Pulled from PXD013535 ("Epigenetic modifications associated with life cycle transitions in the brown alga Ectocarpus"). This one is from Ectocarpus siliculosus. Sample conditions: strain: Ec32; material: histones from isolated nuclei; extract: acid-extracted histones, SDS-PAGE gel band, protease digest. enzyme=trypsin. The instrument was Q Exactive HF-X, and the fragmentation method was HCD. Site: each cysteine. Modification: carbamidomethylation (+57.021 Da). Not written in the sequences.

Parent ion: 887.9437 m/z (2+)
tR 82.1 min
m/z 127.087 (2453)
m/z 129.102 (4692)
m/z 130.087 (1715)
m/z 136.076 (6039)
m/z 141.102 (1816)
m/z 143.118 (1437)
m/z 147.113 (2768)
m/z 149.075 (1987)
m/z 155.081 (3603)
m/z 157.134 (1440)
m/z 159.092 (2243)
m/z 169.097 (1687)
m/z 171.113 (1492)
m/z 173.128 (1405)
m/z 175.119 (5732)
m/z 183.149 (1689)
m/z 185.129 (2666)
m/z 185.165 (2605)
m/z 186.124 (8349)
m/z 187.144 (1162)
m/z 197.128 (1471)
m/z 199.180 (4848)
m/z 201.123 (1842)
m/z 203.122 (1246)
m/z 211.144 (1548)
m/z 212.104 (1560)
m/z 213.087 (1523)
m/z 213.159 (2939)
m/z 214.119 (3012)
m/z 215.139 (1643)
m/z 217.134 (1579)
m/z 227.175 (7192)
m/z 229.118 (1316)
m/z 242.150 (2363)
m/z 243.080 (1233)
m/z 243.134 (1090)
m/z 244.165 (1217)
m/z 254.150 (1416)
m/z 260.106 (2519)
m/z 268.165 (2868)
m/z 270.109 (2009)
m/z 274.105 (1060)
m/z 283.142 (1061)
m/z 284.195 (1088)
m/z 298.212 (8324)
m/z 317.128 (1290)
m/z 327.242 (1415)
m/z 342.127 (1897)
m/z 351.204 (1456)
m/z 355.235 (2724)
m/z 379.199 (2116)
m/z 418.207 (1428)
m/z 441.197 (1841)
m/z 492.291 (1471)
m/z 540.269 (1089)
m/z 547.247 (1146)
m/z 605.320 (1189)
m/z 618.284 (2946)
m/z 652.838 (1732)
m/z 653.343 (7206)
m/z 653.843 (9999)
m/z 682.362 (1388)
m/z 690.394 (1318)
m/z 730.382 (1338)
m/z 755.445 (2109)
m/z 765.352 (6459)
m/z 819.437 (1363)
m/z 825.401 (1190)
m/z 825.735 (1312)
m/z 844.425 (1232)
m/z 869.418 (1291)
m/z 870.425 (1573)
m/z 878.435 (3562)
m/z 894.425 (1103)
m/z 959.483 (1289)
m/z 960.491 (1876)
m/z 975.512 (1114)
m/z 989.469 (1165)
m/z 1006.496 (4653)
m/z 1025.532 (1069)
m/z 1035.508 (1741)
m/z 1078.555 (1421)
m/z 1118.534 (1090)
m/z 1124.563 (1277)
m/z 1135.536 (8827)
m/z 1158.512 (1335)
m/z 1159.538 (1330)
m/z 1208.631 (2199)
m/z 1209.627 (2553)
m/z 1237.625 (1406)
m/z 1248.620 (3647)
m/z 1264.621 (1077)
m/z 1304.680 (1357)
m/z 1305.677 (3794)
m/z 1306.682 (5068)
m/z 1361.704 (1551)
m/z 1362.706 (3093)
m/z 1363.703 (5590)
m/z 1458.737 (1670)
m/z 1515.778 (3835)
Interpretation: MQGPLLEQIFAENER
Probability correct: 99%
Mods: none; Formula: C77H123N21O25S; Calculated mass: 1773.8720 Da; Error: +0.5 ppm; Matched intensity: 22%; Backbone bonds with an ion: 12 of 14; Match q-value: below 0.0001; Source protein: BRO1 domain-containing protein (Esi_0017_0013, D7FMH5); Location: 615-629; Organism: Ectocarpus siliculosus; Neutral mass: 1773.873 Da
What each peak is:
- 175.119: y1
- 243.080: b2-NH3
- 260.106: b2
- 268.165: int GPL
- 283.142: int QGP
- 317.128: b3
- 418.207: y3
- 547.247: y4
- 618.284: y5
- 765.352: y6
- 878.435: y7
- 989.469: y8-NH3
- 1006.496: y8
- 1135.536: y9
- 1248.620: y10
- 1361.704: y11
- 1515.778: y13